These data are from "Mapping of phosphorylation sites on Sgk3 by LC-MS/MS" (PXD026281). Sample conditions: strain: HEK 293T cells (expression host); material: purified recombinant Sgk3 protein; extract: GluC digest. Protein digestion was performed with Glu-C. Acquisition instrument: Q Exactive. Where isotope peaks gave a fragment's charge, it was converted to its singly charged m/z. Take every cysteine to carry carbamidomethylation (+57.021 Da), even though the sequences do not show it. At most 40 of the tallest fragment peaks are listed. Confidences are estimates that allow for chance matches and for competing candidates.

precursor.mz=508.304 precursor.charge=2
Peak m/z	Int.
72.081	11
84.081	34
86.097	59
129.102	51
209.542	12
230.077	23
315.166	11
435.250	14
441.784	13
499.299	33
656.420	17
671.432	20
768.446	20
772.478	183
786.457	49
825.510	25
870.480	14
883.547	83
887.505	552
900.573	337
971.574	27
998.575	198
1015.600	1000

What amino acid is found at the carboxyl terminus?
Lysine, K.

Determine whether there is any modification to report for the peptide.
No.

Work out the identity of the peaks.
y8 = 900.573; b3 = 230.077; b7 = 768.446; b8^2 = 435.250; y1-H2O = 129.102; y5-NH3 = 656.420; y8-NH3 = 883.547; y8-H2O^2 = 441.784; parent-H2O^2 = 499.299; parent = 1015.600; imm. K-NH3 = 84.081; imm. L/I = 86.097

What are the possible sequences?
- DGGIIRRTK | 99%